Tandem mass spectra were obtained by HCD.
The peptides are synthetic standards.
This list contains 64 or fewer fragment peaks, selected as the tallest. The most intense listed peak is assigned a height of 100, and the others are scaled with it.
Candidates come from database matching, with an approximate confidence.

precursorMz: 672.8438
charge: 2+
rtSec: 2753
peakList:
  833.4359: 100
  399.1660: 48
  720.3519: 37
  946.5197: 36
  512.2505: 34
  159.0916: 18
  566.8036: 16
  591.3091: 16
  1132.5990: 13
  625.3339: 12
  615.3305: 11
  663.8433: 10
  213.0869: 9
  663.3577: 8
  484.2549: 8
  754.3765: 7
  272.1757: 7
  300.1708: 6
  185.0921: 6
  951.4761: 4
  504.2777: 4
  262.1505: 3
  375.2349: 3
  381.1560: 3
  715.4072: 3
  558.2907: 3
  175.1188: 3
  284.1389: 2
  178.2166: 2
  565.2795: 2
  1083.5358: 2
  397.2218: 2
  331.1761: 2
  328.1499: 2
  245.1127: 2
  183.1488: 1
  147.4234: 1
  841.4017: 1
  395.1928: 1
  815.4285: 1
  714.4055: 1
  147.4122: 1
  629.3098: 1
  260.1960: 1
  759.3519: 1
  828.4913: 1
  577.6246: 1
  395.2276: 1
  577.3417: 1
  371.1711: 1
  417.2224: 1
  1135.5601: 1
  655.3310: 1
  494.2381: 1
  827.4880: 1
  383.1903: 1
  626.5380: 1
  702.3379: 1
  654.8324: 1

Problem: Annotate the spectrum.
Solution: y1 +R = 175.1188; y2 +S = 262.1505; y3 +L = 375.2349; y4 +E = 504.2777; y5 +S = 591.3091; y6 +E = 720.3519; y7 +I = 833.4359; y7²⁺ = 417.2224; y8 +I = 946.5197; y9 +W = 1132.5990; y9²⁺ = 566.8036; y10²⁺ +P = 615.3305; b2 +DP = 213.0869; b3 +W = 399.1660; b4 +I = 512.2505; b5 +I = 625.3339; b6 +E = 754.3765; b7 +S = 841.4017; b9 +EL = 1083.5358; y6-H2O = 702.3379; y7-H2O = 815.4285; y9-NH3²⁺ = 558.2907; b3-H2O = 381.1560; b4-H2O = 494.2381; a2 = 185.0921; a3 = 371.1711; a4 = 484.2549; precursor-H2O²⁺ = 663.8433; int. WI-CO = 272.1757; int. PW = 284.1389; int. WI = 300.1708; int. PWI = 397.2218; imm. W = 159.0916

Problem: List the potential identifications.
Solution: DPWIIESELSR [confident]

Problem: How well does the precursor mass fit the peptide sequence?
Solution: That is an error of +0.7 ppm, since the calculated m/z is 672.8433.

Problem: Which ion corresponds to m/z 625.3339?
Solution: The peak at m/z 625.3339 is the ion b5, which here means the first 5 residues (DPWII), charge 1+.

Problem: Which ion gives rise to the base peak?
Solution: The identity of the m/z 833.4359 peak is y7: the last 7 residues (IESELSR), charge 1+.

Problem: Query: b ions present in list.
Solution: b2, b3, b4, b5, b6, b7 and b9.